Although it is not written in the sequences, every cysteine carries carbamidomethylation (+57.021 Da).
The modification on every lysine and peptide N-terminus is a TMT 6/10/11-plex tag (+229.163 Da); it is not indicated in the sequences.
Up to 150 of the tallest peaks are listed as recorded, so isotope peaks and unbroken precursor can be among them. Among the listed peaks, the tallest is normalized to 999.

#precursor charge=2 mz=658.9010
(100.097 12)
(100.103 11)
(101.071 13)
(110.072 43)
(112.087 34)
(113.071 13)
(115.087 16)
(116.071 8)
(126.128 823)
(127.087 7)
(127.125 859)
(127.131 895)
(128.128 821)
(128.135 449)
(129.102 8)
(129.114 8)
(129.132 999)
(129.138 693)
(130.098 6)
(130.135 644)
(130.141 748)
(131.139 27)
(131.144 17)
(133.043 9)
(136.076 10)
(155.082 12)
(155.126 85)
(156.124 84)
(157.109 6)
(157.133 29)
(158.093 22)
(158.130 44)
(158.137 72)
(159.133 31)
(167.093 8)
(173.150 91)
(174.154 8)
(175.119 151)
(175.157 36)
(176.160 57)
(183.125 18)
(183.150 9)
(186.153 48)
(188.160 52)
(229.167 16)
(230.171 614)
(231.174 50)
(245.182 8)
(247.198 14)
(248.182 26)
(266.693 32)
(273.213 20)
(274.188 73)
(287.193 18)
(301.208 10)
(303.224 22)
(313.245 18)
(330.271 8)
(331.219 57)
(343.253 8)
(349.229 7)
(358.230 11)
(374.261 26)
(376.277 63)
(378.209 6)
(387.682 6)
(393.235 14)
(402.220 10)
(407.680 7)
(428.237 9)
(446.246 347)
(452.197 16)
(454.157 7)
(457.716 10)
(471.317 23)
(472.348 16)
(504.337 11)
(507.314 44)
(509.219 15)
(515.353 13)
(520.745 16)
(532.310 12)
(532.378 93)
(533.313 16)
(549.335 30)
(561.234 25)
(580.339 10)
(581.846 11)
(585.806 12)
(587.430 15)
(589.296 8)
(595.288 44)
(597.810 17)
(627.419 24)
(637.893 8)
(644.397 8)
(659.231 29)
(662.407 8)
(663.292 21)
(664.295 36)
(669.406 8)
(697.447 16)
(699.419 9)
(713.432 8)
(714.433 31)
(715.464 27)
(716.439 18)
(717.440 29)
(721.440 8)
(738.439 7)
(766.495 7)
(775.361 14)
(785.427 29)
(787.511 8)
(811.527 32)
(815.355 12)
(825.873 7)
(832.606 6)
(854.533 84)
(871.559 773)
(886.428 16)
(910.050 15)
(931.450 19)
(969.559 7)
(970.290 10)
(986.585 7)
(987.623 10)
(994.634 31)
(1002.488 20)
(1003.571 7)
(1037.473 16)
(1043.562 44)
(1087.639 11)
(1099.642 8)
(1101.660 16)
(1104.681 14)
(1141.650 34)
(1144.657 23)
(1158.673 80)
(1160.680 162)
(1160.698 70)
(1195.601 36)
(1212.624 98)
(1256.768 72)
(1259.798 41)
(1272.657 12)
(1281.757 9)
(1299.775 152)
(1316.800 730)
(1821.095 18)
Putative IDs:
1. TDPLEKR (prob. 70%)
Interpreted peaks: 129.132 (reporter ion); 127.131 (reporter ion); 127.125 (reporter ion); 126.128 (reporter ion); 128.128 (reporter ion); 871.559 (y5); 130.141 (reporter ion); 1316.800 (parent); 129.138 (reporter ion); 130.135 (reporter ion); 230.171 (intact tag); 128.135 (reporter ion); 446.246 (b2); 175.119 (y1); 532.378 (y2); 854.533 (y5-NH3); 331.219 (b1); 231.174 (intact tag isotope); 112.087 (immonium R-NH3); 785.427 (b5); 131.139 (reporter ion); 158.093 (y1-NH3); 303.224 (a1); 131.144 (reporter ion); 697.447 (int PLEK); 515.353 (y2-NH3); 428.237 (b2-H2O); 644.397 (y3-NH3); 129.114 (immonium R); 969.559 (y6-NH3); 986.585 (y6); 157.109 (y1-H2O)

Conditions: Taxonomy: Homo sapiens. The sample: strain: iPSC line with NKX2-1 GFP and SFTPC tdTomato reporters; material: iPSC-derived alveolar epithelial type 2 cells; genotype: doxycycline-inducible KRAS G12D in AAVS1; extract: whole proteome; tmt mix: doxycycline vs vehicle. The sample was digested using trypsin. Spectra from Q Exactive HF-X. Fragments with a clear isotope pattern were recalculated as singly charged ions.